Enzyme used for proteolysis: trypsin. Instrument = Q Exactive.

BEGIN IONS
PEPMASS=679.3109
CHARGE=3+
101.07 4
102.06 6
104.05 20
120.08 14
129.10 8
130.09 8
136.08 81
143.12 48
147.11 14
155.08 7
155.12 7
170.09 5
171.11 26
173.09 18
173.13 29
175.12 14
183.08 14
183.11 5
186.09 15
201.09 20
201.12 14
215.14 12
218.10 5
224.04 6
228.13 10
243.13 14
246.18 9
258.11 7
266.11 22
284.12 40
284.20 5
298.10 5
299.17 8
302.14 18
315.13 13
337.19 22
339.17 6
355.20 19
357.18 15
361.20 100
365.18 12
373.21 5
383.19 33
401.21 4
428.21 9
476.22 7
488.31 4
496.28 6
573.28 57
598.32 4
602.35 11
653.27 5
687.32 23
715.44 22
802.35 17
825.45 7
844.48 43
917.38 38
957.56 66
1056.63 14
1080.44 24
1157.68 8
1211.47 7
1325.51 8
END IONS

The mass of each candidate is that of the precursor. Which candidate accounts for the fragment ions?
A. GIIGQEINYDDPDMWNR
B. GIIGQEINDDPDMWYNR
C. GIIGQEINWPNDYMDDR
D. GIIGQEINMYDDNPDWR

D.

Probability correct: 99%
Ions assigned: y1 = 175.12, y2 = 361.20, y3 = 476.22, y4 = 573.28, y5 = 687.32, y6 = 802.35, y7 = 917.38, y8 = 1080.44, y9 = 1211.47, y10 = 1325.51, b2 = 171.11, b3 = 284.20, b6 = 598.32, b8 = 825.45, a2 = 143.12, GQ internal = 186.09, EI-28 internal = 215.14, IN internal = 228.13, EI internal = 243.13, QE internal = 258.11, IGQ internal = 299.17, GQE internal = 315.13, EIN-18 internal = 339.17, EIN internal = 357.18, IGQE internal = 428.21, immonium Q = 101.07, immonium E = 102.06, immonium M = 104.05, immonium Y = 136.08